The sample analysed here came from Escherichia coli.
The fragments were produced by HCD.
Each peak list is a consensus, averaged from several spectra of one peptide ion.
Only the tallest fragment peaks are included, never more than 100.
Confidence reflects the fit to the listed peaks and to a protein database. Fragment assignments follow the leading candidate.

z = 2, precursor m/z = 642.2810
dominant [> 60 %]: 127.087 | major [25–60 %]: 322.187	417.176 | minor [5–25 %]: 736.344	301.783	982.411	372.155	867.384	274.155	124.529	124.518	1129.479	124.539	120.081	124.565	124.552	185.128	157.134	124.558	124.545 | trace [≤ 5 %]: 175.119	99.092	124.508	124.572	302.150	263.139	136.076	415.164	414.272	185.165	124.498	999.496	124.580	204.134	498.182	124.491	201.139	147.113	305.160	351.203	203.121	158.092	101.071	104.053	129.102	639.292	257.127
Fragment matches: y1 +R = 175.119, y2 +F = 322.187, y5 +MAD = 639.292, y6 +P = 736.344, y7 +M = 867.384, y8 +D = 982.411, y9 +F = 1129.479, b2 +(+57.02)-PF = 302.150, b3 +D = 417.176, y1-NH3 = 158.092, y2-NH3 = 305.160, a1 = 127.087, a2 = 274.155, internal PMAD = 415.164, imm. M = 104.053, imm. F = 120.081
Putative IDs:
  (+57.02)-PFDMPMADFR (confidence 0.99)
Modified residues: carbamidomethylation on the N-terminus; Molecular formula: C57H82N14O16S2; Monoisotopic mass: 1282.5475 Da; Matched intensity: 64%; Backbone bonds with an ion: 7 of 9; Protein: 7alpha-hydroxysteroid dehydrogenase (hdhA, P0AET8); Location: 103-112; Order taken from the database: M6-D8